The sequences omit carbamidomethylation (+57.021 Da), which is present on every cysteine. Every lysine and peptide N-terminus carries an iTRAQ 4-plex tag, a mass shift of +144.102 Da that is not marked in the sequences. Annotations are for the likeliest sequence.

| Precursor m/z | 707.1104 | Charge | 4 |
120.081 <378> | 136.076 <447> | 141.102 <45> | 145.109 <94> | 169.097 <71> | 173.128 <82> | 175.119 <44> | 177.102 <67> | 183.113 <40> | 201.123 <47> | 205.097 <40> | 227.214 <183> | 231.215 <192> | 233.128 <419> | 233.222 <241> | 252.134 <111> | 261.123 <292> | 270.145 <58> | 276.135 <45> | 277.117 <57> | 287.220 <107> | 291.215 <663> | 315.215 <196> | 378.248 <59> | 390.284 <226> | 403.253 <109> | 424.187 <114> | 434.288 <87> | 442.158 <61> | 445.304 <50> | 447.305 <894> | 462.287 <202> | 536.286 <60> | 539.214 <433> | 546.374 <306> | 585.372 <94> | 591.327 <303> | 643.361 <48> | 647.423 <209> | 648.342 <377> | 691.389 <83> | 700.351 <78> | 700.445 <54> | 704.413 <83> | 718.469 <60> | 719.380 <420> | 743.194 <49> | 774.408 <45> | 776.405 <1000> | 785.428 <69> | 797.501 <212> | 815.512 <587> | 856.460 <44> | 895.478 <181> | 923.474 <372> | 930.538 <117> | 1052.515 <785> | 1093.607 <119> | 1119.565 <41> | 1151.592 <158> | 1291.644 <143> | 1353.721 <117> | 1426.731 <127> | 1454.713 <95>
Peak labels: b7 (776.405), y3 (447.305), b9 (1052.515), y1 (291.215), y7 (815.512), imm. Y (136.076), internal-PYYD (539.214), b6 (719.380), internal-YP-CO (233.128), imm. F (120.081), b5 (648.342), b8 (923.474), y4 (546.374), b4 (591.327), internal-YP (261.123), y2 (390.284), y7-H2O (797.501), y5 (647.423), b3 (462.287), b2 (315.215), a8 (895.478), b10 (1151.592), b12-H2O (1291.644), y9 (1093.607), y11 (1353.721), y8 (930.538), internal-YPY (424.187), internal-PAT-H2O (252.134), a2 (287.220), b13-H2O (1454.713), whole tag (145.109), a3 (434.288), a6 (691.389), internal-TV-CO (173.128), internal-PA (169.097), internal-GF-CO (177.102), internal-YYD (442.158), internal-PAT (270.145), internal-FE (277.117), y6-H2O (700.445), internal-TV (201.123), internal-PA-CO (141.102), internal-AGF (276.135), internal-TV-H2O (183.113), internal-GF (205.097)
Peptide call: GIFEGAGFEVGTYPYYDPATVGVK (99%)
Mods: only the fixed ones
Theoretical neutral mass: 2824.4203 Da
Matched intensity: 87%
Bonds covered: 18 of 23
Measured neutral mass: 2824.412 Da
Order not shown by the fragments: G1-I2, G11-Y13, P14-Y15, P18-A19

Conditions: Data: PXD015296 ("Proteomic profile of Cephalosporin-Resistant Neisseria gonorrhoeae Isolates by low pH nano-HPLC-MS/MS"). Organism(s): Neisseria gonorrhoeae. The study compares the whole-cell proteomes of three extended-spectrum cephalosporin-resistant Neisseria gonorrhoeae clinical isolates with the susceptible reference strain ATCC 49226 to explore resistance mechanisms. All four strains were labelled with iTRAQ 4plex, mixed, and fractionated by high-pH reversed-phase chromatography before low-pH nano-LC-MS/MS. Conditions of this sample: material: cells; medium: GC agar; time: 20 h growth; extract: whole-cell lysate, tryptic peptides; itraq channels: reference strain ATCC 49226 (114) and three cephalosporin-resistant clinical isolates (115, 116, 117). The peptides come from proteins digested with trypsin. Measurements were performed with Q Exactive as the instrument.